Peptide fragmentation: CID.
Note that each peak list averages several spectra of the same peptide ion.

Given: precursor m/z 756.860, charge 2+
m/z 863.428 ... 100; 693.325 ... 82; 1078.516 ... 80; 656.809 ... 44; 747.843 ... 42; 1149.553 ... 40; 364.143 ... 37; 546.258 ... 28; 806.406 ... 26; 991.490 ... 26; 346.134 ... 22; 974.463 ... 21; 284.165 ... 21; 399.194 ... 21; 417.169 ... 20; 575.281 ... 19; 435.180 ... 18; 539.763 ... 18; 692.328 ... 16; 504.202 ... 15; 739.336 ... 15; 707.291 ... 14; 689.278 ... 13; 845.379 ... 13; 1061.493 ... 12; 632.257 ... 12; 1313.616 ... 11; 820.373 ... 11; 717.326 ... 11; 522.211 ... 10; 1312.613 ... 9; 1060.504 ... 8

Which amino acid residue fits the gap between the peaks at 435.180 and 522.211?
A difference of 87.031 is observed; it matches serine (S), residue mass 87.032.

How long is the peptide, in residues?
The peptide has 13 residues.

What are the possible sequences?
1) EAYASQGIFFDHK 0.99

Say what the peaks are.
y2 at 284.165; b3-H2O at 346.134; b3 at 364.143; y3 at 399.194; b4-H2O at 417.169; b4 at 435.180; b5-H2O at 504.202; b5 at 522.211; y9²⁺ at 539.763; y4 at 546.258; y10²⁺ at 575.281; b6-H2O at 632.257; y11²⁺ at 656.809; b7-H2O at 689.278; y12²⁺ at 692.328; y5 at 693.325; b7 at 707.291; precursor-H2O²⁺ at 747.843; y6 at 806.406; b8 at 820.373; y7 at 863.428; y8-NH3 at 974.463; y8 at 991.490; y9-H2O at 1060.504; y9-NH3 at 1061.493; y9 at 1078.516; y10 at 1149.553; y11 at 1312.613; y11 isotope at 1313.616